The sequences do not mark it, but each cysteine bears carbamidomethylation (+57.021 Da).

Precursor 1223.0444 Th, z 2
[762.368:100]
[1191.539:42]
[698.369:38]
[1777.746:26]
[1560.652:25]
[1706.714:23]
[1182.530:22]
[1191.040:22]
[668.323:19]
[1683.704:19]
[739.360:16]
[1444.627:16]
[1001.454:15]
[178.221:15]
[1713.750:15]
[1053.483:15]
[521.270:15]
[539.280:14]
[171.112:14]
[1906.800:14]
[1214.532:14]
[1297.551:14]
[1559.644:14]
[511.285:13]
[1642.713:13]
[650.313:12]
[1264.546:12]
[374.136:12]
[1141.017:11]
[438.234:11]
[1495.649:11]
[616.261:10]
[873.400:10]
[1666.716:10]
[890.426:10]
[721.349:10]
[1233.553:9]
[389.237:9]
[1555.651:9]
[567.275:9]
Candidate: TPSGPVEAFDFDEYQPEM[Oxidation]LEK
Est. probability: 80%
Lower-ranked matches: TPSGPVEAFDFDEYQP[Oxidation]EMLEK - 20%
The fragments leave the site open.
Source protein: Collagen alpha-3(VI) chain (COL6A3, P12111); Taxon: Homo sapiens
Ions assigned, assuming the first:
- 389.237: y(3)
- 762.368: y(6)
- 890.426: y(7)
- 1053.483: y(8)
- 1182.530: y(9)
- 1297.551: y(10)
- 1444.627: y(11)
- 1559.644: y(12)
- 1706.714: y(13)
- 1777.746: y(14)
- 1906.800: y(15)
- 539.280: b(6)
- 668.323: b(7)
- 739.360: b(8)
- 1001.454: b(10)
- 1555.651: b(14)
- 1683.704: b(15)
- 698.369: y(6)-CH4SO
- 873.400: y(7)-NH3
- 1233.553: y(10)-CH4SO
- 1495.649: y(12)-CH4SO
- 1642.713: y(13)-CH4SO
- 1713.750: y(14)-CH4SO
- 521.270: b(6)-H2O
- 650.313: b(7)-H2O
- 721.349: b(8)-H2O
- 171.112: a(2)
- 511.285: a(6)
- 1191.040: precursor-CH4SO++
- 1214.532: precursor-NH3++
- 374.136: int PEM[Oxidation]
- 438.234: int PSGPV
- 567.275: int PSGPVE
- 616.261: int PEM[Oxidation]LE
- 1191.539: precursor-CH4SO++ isotope
- 1560.652: y(12) isotope

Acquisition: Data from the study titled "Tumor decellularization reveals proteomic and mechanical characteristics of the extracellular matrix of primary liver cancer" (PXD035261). Taxon: Homo sapiens. Peptides were produced with trypsin as the protease. Fragment spectra were generated by HCD and measured on Orbitrap Fusion Lumos.